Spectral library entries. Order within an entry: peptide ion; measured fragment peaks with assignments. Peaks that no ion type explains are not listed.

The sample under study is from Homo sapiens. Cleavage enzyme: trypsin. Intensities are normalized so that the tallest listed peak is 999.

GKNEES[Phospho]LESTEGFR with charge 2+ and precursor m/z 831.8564
Peak: 429.207 / 175 <b4>
Peak: 508.244 / 101 <y4>
Peak: 558.251 / 98 <b5>
Peak: 609.301 / 80 <y5>
Peak: 696.334 / 117 <y6>
Peak: 708.220 / 95 <b6-NH3>
Peak: 739.291 / 132 <y12^2+>
Peak: 782.866 / 999 <parent-H3PO4^2+>
Peak: 823.348 / 99 <parent-NH3^2+>
Peak: 825.370 / 72 <y7>
Peak: 1105.462 / 134 <y9>
Assignment confidence: 0.98

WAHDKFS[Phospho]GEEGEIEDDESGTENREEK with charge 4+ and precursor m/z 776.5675
Peak: 276.156 / 77 <y2>
Peak: 476.690 / 40 <b7^2+>
Peak: 510.211 / 36 <b4>
Peak: 520.729 / 49 <b9-H3PO4^2+>
Peak: 569.715 / 116 <b9^2+>
Peak: 585.253 / 194 <b10-H3PO4^2+>
Peak: 589.767 / 168 <y10^2+>
Peak: 634.239 / 149 <b10^2+>
Peak: 634.741 / 175 <b10^2+ isotope>
Peak: 638.308 / 65 <b5>
Peak: 662.761 / 47 <b11^2+>
Peak: 704.794 / 119 <y12^2+>
Peak: 712.288 / 171 <y24^4+>
Peak: 712.539 / 460 <y24^4+ isotope>
Peak: 727.271 / 150 <b12^2+>
Peak: 730.049 / 55 <y25^4+>
Peak: 730.293 / 45 <y25^4+ isotope>
Peak: 734.830 / 35 <b13-H3PO4^2+>
Peak: 752.069 / 684 <parent-H3PO4^4+>
Peak: 752.325 / 805 <parent-H3PO4^4+ isotope>
Peak: 752.573 / 999 <parent-H3PO4^4+ 2nd isotope>
Peak: 760.808 / 39 <y13-NH3^2+>
Peak: 769.314 / 268 <y13^2+>
Peak: 772.060 / 263 <parent-H2O^4+>
Peak: 772.310 / 417 <parent-NH3^4+>
Peak: 772.561 / 457 <parent-NH3^4+ isotope>
Peak: 783.814 / 118 <b13^2+>
Peak: 785.372 / 88 <b6>
Peak: 825.858 / 223 <y14^2+>
Peak: 848.347 / 96 <b14^2+>
Peak: 890.383 / 47 <y15^2+>
Peak: 903.687 / 36 <y23^3+>
Peak: 918.888 / 336 <y16^2+>
Peak: 943.380 / 35 <b24^3+>
Peak: 949.385 / 113 <y24^3+>
Peak: 973.058 / 42 <y25^3+>
Peak: 983.417 / 211 <y17^2+>
Peak: 1027.890 / 56 <b17^2+>
Assignment confidence: 0.99